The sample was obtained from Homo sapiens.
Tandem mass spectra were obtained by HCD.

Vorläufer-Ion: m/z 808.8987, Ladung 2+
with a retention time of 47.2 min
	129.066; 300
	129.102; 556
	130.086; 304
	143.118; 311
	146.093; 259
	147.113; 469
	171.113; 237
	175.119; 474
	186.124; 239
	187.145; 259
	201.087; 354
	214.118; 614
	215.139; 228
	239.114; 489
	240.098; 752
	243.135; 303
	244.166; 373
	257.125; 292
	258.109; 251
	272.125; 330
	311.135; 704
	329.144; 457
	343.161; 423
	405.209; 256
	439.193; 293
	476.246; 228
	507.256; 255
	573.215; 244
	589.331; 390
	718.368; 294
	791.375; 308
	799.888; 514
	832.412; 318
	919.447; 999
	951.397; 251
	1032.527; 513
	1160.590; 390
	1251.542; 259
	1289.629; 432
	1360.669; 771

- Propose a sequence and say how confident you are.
  QQAEQLSNELATER
Confidence: very strong, 99%
Competing matches: -

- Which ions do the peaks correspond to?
    175.12 y1
  201.09 int AE
  215.14 int EL-28
  239.11 b2-18
  240.10 b2-17
  243.14 int EL
  257.13 b2
  258.11 int EQ
  311.14 b3-17
  329.14 int QAE
  405.21 y3
  439.19 b4-18
  476.25 y4
  589.33 y5
  718.37 y6
  799.89 p-18^2+
  832.41 y7
  919.45 y8
  1032.53 y9
  1160.59 y10
  1289.63 y11
  1360.67 y12

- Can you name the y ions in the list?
  y1, y3, y4, y5, y6, y7, y8, y9, y10, y11 and y12.

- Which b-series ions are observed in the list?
  b2.

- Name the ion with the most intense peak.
  The signal at m/z 919.447 corresponds to y8, namely the last 8 residues (SNELATER), charge 1+.